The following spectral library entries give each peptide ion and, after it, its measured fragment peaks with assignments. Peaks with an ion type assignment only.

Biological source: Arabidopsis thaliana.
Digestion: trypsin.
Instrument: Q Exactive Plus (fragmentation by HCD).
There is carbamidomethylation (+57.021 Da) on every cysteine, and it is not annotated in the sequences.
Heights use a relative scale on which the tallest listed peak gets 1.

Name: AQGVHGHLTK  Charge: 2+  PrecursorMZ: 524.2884
(110.072,0.42) (immonium H)|(129.103,1.00) (y1-H2O)
(130.086,0.41) (y1-NH3)|(147.113,0.54) (y1)
(183.076,0.51) (b2-NH3)|(195.088,0.26) (int(HG))
(197.129,0.21) (int(LT-H2O))|(200.103,0.60) (b2)
(215.139,0.27) (int(LT))|(230.150,0.17) (y2-H2O)
(240.097,0.13) (b3-NH3)|(248.160,0.47) (y2)
(251.150,0.11) (int(HL))|(257.124,0.38) (b3)
(308.171,0.20) (int(GHL))|(346.698,0.14) (y6^2)
(445.230,0.15) (int(HGHL))|(498.304,0.18) (y4)
(555.323,0.39) (y5)|(659.339,0.13) (a7)
(674.373,0.17) (y6-H2O)|(687.333,0.15) (b7)
(692.382,0.34) (y6)|(848.468,0.16) (y8)
Assignment confidence: 0.99